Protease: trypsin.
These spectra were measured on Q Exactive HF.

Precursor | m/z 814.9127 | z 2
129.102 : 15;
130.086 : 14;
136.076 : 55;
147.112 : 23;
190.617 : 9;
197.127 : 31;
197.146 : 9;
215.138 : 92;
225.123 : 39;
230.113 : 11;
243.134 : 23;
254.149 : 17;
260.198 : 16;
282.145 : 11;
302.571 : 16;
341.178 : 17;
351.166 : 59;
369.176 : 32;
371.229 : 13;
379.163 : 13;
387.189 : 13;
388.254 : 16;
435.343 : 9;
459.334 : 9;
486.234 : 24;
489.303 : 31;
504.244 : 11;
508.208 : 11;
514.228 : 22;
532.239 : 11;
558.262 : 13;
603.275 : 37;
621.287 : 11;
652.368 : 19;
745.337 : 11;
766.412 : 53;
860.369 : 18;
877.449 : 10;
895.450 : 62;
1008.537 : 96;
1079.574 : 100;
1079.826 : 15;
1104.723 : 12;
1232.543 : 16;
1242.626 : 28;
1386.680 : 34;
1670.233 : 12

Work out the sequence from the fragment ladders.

The 2+ precursor at m/z 814.9127 corresponds to a neutral mass of 1627.811 Da.

y ladder from the C-terminus, baseline water + proton = 19.018:
y1 147.112: +128.094 = K
y2 260.198: +113.086 = L/I
y3 388.254: +128.056 = Q
y4 489.303: +101.049 = T
y5 652.368: +163.065 = Y
y6 766.412: +114.044 = N
y7 895.450: +129.038 = E
y8 1008.537: +113.087 = L/I
y9 1079.574: +71.037 = A
y10 1242.626: +163.052 = Y
y12 1386.680: +144.054 = perhaps G + S (order unknown)
The last y ion falls 242.14 short of MH+, which corresponds to perhaps E + L/I, or K + N (order unknown)

b series, read from the N-terminus, beginning at a proton (1.007):
b2 243.134: +242.127 = perhaps E + L/I, or K + N (order unknown)
b4 387.189: +144.055 = perhaps G + S (order unknown)
b6 621.287: +234.098 = perhaps A + Y, or F + S, or H + P (order unknown)

Sequence with mass gaps: <gap 242.127><gap 144.055>YALENYTQLK. L is written for L/I.

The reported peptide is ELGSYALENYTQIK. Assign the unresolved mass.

Gap 242.127 -> EL (242.127)
Gap 144.055 -> GS (144.053)
Its calculated mass is 1627.809 Da, and the precursor gives 1627.811.

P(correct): 0.99
Labelled peaks:
mz,ion
129.102,y1-H2O
130.086,y1-NH3
136.076,imm(Y)
147.112,y1
215.138,a2
225.123,b2-H2O
230.113,TQ internal
243.134,b2
260.198,y2
282.145,b3-H2O
369.176,b4-H2O
371.229,y3-NH3
379.163,NYT internal
387.189,b4
388.254,y3
489.303,y4
532.239,b5-H2O
603.275,b6-H2O
621.287,b6
652.368,y5
766.412,y6
877.449,y7-H2O
895.450,y7
1008.537,y8
1079.574,y9
1242.626,y10
1386.680,y12